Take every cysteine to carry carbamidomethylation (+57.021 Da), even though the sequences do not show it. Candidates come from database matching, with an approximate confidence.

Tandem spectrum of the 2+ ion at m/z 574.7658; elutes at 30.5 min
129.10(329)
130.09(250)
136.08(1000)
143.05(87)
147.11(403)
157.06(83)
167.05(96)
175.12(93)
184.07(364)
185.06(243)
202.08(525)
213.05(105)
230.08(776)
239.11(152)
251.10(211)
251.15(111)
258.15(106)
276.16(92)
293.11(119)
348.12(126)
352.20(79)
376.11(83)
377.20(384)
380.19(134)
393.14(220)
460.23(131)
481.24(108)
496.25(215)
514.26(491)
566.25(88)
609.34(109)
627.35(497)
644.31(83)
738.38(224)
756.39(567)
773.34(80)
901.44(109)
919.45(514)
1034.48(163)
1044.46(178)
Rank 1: NDYELHTEK
How sure: secure
Mods: none
Precursor error: +2.2 ppm
Order taken from the database: none
Ion assignments:
129.10(329) [y1-H2O]
130.09(250) [y1-NH3]
136.08(1000) [immonium Y]
143.05(87) [?]
147.11(403) [y1]
157.06(83) [?]
167.05(96) [?]
175.12(93) [?]
184.07(364) [?]
185.06(243) [?]
202.08(525) [a2]
213.05(105) [b2-NH3]
230.08(776) [b2]
239.11(152) [int HT]
251.10(211) [?]
251.15(111) [int LH]
258.15(106) [y2-H2O]
276.16(92) [y2]
293.11(119) [int YE]
348.12(126) [?]
352.20(79) [int LHT]
376.11(83) [b3-NH3]
377.20(384) [y3]
380.19(134) [int ELH]
393.14(220) [b3]
460.23(131) [y7^2+]
481.24(108) [int ELHT]
496.25(215) [y4-H2O]
514.26(491) [y4]
566.25(88) [p-NH3^2+]
609.34(109) [y5-H2O]
627.35(497) [y5]
644.31(83) [?]
738.38(224) [y6-H2O]
756.39(567) [y6]
773.34(80) [?]
901.44(109) [y7-H2O]
919.45(514) [y7]
1034.48(163) [y8]
1044.46(178) [?]

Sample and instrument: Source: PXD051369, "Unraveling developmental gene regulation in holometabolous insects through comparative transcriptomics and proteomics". Sampled organism(s): Bombyx mori. Sample details: material: whole animal; time: pupa, day 3 post-pupation; stage: pupa. Proteolysis was carried out with trypsin. Mass spectrometer Orbitrap Exploris 480, fragmentation HCD.